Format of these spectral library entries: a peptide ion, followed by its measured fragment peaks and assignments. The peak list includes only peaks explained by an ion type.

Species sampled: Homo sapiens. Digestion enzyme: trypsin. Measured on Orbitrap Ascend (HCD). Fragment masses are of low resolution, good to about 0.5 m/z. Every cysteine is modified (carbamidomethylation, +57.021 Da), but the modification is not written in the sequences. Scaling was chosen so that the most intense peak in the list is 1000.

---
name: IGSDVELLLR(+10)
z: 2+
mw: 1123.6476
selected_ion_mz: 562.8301
peak_list:
  - [1011.67, 1000, "y9"]
  - [653.43, 461, "y5"]
  - [752.56, 390, "y6"]
  - [954.66, 308, "y8"]
  - [524.47, 198, "y4"]
  - [867.61, 170, "y7"]
  - [185.10, 151, "y1"]
  - [411.29, 105, "y3"]
  - [654.25, 100, "y5 isotope"]
  - [553.92, 89, "precursor-H2O^2+"]
How sure: 99%

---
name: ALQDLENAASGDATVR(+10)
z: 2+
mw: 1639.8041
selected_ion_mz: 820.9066
peak_list:
  - [1100.58, 1000, "y11"]
  - [786.49, 977, "y8"]
  - [971.45, 923, "y10"]
  - [1328.59, 571, "y13"]
  - [715.40, 560, "y7"]
  - [857.46, 455, "y9"]
  - [428.20, 410, "b4"]
  - [1213.60, 391, "y12"]
  - [456.27, 375, "y4"]
  - [628.31, 335, "y6"]
  - [185.10, 231, "y1 or b2"]
  - [157.09, 218, "a2"]
  - [719.80, 211, "y14-H2O^2+"]
  - [1082.45, 174, "y11-H2O"]
  - [513.35, 139, "a5"]
  - [670.29, 131, "b6"]
  - [385.25, 115, "y3"]
  - [541.29, 113, "b5"]
  - [1456.70, 112, "y14 or b15"]
  - [855.43, 112, "b8"]
  - [411.30, 110, "b4-NH3"]
  - [768.44, 93, "y8-H2O"]
  - [284.13, 93, "y2"]
  - [1438.68, 86, "b15-H2O or y14-H2O"]
  - [313.13, 82, "b3"]
  - [811.81, 77, "precursor-H2O^2+"]
  - [486.29, 71, "y10^2+"]
  - [410.18, 71, "b4-H2O"]
  - [1101.47, 70, "y11 isotope"]
How sure: 99%